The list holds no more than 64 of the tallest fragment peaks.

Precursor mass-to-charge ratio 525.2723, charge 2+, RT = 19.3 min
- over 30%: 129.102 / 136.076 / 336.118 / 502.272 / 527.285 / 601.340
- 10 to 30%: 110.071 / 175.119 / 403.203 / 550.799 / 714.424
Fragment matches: Y immonium (136.076), y6+ (601.340), b3+ (336.118), y5+ (502.272), y7+ (714.424), y1+ (175.119), y4+ (403.203)
Proposed peptides:
#1 DGYLVVNGGR - 0.99
Mods: none | Theoretical neutral mass: 1048.5302 Da | Mass error: -0.1 ppm | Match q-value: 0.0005 | Stretches of unproven order: D1-Y3, N7-G9

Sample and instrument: Experimental condition: material: biological traces on historical clothing; extract: SDS-PAGE single band, trypsin digest. Proteolysis was carried out with trypsin. Measured on Orbitrap Astral.